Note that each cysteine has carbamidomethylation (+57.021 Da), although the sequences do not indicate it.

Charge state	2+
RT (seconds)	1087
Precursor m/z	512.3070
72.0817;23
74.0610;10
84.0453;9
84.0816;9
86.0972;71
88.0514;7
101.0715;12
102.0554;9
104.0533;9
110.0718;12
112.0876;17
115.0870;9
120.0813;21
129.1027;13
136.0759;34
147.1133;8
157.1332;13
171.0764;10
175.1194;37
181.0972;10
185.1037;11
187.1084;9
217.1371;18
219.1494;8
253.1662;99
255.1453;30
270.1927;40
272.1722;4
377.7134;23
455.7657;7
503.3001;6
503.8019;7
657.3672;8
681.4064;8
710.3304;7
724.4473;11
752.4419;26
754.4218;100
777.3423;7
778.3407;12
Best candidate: IRPGSGLAPR - 0.99
Mods: none; Elemental formula: C44H78N16O12; Calculated mass: 1022.5985 Da; Cleavages seen: 6 of 9; Neutral mass: 1022.599 Da; Order not shown by the fragments: G4-L7
Peak labels: imm. L/I 86.10; imm. R-NH3 112.09; y1 175.12; b2-NH3 253.17; y2-NH3 255.15; b2 270.19; y2 272.17; y8^2 377.71; y9^2 455.77; prec-H2O^2 503.30; prec-H2O^2+i 503.80; y7 657.37; b7 681.41; a8 724.45; b8 752.44; y8 754.42

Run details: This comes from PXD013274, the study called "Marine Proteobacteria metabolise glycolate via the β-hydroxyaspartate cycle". The analysed material came from Paracoccus denitrificans PD1222. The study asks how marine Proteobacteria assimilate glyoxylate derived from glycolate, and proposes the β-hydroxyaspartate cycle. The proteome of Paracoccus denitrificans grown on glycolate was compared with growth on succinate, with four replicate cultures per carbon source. Sample conditions: strain: PD1222; material: cells; time: mid-exponential phase; extract: SDS lysate, tryptic peptides (SP3). Digestion was done with trypsin. The experiment used Q Exactive as its mass spectrometer.